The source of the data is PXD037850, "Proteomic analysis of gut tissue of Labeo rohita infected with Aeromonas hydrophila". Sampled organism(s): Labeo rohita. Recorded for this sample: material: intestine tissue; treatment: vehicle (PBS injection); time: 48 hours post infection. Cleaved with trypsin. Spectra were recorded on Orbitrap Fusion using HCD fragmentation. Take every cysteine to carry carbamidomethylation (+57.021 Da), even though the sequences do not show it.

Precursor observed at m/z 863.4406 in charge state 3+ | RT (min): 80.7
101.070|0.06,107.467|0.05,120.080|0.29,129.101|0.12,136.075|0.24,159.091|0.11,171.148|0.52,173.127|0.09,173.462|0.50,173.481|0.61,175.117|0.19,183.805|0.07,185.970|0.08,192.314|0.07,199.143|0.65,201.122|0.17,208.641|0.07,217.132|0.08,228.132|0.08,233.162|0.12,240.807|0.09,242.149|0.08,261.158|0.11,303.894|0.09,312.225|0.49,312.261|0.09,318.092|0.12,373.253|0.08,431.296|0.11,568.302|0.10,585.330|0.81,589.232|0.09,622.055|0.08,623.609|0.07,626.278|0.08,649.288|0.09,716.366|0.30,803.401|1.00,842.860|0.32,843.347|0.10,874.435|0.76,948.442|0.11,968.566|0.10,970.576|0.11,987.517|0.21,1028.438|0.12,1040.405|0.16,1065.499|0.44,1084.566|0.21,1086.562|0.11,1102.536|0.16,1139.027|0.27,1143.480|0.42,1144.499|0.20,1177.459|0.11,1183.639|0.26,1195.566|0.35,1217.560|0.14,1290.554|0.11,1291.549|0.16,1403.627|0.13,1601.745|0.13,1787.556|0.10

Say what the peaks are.
101.070 [immonium Q] | 120.080 [immonium F] | 171.148 [a2] | 173.127 [int VT-CO] | 175.117 [y1] | 199.143 [b2] | 201.122 [int VT] | 233.162 [int LF-CO] | 261.158 [int LF] | 312.225 [b3] | 318.092 [int SDD] | 373.253 [y3] | 568.302 [y5-NH3] | 585.330 [y5] | 626.278 [int PDRQE] | 716.366 [y6] | 803.401 [y7] | 874.435 [y8] | 987.517 [y9] | 1065.499 [y19++] | 1084.566 [b9] | 1102.536 [y10] | 1139.027 [y20++] | 1183.639 [b10] | 1195.566 [y21++] | 1217.560 [y11] | 1601.745 [b14]

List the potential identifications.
{"VVLFPDRQEVTSDDLASMPDVVR": "99%"}

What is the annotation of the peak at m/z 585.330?
That peak, m/z 585.330, is y5: the last 5 residues (PDVVR), charge 1+.

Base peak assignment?
That's y7 at m/z 803.401, in other words the last 7 residues (SMPDVVR), charge 1+.

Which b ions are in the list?
b2, b3, b9, b10 and b14.